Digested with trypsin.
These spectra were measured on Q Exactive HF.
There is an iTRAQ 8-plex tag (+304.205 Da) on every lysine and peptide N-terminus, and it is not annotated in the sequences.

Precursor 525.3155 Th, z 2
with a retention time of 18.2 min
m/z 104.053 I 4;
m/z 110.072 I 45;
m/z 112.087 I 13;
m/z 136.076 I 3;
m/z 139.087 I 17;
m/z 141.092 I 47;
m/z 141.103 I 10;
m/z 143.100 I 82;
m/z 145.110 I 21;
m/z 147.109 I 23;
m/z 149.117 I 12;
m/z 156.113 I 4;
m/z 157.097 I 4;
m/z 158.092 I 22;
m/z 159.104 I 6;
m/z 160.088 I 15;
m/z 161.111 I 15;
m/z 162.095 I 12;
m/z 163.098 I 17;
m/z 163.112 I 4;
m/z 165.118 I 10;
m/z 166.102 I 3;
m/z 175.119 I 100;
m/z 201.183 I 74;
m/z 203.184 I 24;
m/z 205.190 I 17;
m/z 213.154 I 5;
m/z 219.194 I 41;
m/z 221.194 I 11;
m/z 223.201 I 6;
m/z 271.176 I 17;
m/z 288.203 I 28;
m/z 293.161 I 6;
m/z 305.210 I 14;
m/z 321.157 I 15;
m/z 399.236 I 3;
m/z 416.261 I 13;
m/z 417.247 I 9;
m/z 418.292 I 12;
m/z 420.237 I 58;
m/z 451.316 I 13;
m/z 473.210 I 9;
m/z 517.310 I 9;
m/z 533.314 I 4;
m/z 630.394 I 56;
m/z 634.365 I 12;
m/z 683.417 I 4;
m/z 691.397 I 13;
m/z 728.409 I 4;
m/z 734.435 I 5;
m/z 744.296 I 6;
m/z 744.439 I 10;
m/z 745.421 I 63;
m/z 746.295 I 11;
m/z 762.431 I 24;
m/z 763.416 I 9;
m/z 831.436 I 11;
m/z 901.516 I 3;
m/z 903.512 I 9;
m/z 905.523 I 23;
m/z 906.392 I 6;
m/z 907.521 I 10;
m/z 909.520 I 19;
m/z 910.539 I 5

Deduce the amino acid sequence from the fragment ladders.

The precursor has m/z 525.3155 and charge 2+, which gives a neutral mass of 1048.616 Da.

With water plus a proton (19.018) as the starting point, the y ladder from the C-terminus reads:
y1 175.119: +156.101 = R
y2 288.203: +113.084 = L/I
y(n) 416.261: +128.058 = possibly Q, or A + G
y(n) 517.310: +101.049 = T
y(n) 630.394: +113.084 = L/I
From the final y ion to the full peptide (MH+): 419.23 = D with the terminal +304.21

b series (read from the N-terminus; start 1.007, a proton):
b1 420.237: +419.230 = D with the terminal +304.21
b3 634.365: +214.128 = possibly L/I + T
b4 691.397: +57.032 = G
b5 762.431: +71.034 = A
(MH+ - H2O) less the final b ion: 269.18 = possibly L/I + R

The peptide in the match is DLTGALR, at 1048.618 Da by calculation. The masses do not tell L from I, so that choice is not read from the ladders.

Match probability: 99%
Matched peaks: {"Imm-R-NH3": 112.087, "y1-NH3": 158.092, "y1": 175.119, "y2-NH3": 271.176, "y2": 288.203, "intact tag": 305.210, "y4-NH3": 399.236, "y4": 416.261, "b1": 420.237, "y5": 517.310, "y6": 630.394, "b3": 634.365, "b4": 691.397, "a5": 734.435, "b5": 762.431}